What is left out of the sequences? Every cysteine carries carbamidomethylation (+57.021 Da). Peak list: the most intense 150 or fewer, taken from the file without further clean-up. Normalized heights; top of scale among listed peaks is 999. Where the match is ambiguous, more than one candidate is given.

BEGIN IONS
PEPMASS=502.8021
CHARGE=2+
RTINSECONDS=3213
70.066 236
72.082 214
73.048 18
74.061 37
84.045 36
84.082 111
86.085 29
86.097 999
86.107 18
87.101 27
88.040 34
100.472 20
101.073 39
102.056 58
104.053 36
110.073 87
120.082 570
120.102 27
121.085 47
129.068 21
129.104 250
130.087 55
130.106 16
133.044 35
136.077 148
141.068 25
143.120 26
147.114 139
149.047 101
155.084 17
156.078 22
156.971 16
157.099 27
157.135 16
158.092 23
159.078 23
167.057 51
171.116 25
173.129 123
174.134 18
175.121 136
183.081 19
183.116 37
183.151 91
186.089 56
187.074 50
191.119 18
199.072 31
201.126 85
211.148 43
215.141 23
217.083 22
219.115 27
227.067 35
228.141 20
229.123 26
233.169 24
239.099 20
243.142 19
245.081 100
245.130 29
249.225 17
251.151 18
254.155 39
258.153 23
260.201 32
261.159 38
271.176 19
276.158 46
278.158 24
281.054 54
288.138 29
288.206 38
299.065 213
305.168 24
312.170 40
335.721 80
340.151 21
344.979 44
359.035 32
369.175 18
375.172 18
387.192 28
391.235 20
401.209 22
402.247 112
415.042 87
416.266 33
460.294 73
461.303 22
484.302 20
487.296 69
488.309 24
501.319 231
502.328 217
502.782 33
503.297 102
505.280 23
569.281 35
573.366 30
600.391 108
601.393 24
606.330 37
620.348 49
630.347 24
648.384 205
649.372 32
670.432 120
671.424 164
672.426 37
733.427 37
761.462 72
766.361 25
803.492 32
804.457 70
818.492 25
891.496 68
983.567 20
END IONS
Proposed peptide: LSALTQLMK (highly likely, 90%)
Modifications: none | Formula: C44H81N11O13S | Calculated mass: 1003.5736 Da | Share of listed intensity explained: 29% | Bond coverage: 7 of 8 | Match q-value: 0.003 | Taxon: Homo sapiens | Cleavage: one end was not made by the enzyme
Interpreted peaks: 86.097 is immonium L/I, 129.104 is y1-H2O, 147.114 is y1, 173.129 is a2, 84.082 is immonium K-NH3, 201.126 is b2, 804.457 is y7, 891.496 is y8, 130.087 is y1-NH3, 620.348 is y5, 101.073 is immonium Q, 254.155 is b3-H2O, 733.427 is y6, 183.116 is b2-H2O, 74.061 is immonium T, 84.045 is immonium Q-NH3, 104.053 is immonium M, 87.101 is immonium L/I 13C, 278.158 is y2, 391.235 is y3, 174.134 is a2 13C, 130.106 is y1-H2O 13C

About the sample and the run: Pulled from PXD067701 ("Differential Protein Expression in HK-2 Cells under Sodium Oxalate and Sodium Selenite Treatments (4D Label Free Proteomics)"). The biological material was derived from Homo sapiens. Sample details: strain: HK-2; material: cells. The proteins underwent trypsin digestion. The fragmentation method was HCD, and the measurements were made on Q Exactive.